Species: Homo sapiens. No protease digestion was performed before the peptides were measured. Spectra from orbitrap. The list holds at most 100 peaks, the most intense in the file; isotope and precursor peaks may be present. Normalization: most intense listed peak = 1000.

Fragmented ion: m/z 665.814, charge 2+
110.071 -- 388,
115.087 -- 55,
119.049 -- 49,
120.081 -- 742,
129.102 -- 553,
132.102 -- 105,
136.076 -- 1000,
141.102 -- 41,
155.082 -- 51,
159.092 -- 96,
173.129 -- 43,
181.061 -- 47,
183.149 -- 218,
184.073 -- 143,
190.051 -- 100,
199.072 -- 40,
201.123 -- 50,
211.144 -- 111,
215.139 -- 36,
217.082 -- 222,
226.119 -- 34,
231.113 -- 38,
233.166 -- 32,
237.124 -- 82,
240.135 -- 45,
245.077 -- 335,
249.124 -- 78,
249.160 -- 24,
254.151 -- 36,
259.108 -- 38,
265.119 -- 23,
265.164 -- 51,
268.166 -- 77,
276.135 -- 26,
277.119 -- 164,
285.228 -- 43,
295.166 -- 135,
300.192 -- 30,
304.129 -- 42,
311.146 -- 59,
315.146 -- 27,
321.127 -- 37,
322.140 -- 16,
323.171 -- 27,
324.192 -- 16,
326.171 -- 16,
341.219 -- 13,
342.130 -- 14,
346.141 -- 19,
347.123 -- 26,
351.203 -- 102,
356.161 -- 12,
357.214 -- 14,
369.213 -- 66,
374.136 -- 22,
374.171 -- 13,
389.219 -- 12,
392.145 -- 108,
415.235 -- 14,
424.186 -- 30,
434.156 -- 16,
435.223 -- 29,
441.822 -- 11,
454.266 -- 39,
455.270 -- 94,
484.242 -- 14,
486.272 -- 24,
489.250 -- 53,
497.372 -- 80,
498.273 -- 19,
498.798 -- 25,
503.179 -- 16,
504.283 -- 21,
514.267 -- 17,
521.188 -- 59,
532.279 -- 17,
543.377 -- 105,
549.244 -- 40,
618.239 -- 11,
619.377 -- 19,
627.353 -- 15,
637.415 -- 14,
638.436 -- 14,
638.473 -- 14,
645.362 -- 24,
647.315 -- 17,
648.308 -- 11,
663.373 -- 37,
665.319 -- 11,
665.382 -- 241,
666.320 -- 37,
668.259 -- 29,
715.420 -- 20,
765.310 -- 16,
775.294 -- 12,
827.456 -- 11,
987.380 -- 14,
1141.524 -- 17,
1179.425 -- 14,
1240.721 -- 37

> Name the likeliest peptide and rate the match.
DEFEFPIGTYL 0.99

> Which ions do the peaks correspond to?
132.102 y1
295.166 y2
663.373 y6
245.077 b2
392.145 b3
521.188 b4
668.259 b5
765.310 b6
435.223 y4-H2O
645.362 y6-H2O
374.136 b3-H2O
503.179 b4-H2O
217.082 a2
183.149 int(PI-CO)
211.144 int(PI)
237.124 int(TY-CO)
249.124 int(EF-CO)
259.108 int(EF-H2O)
265.119 int(TY)
268.166 int(PIG)
277.119 int(EF)
304.129 int(GTY-H2O)
322.140 int(GTY)
356.161 int(EFP-H2O)
369.213 int(PIGT)
374.171 int(EFP)
415.235 int(FPIG)
424.186 int(FEF)
532.279 int(PIGTY)
120.081 imm(F)
136.076 imm(Y)

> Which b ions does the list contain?
b2, b3, b4, b5 and b6.

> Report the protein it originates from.
Complement receptor type 1 (CR1, P17927), residues 59 to 69.

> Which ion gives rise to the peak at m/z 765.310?
m/z 765.310 is due to b6, that is, the first 6 residues (DEFEFP), charge 1+.

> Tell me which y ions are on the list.
y1, y2 and y6.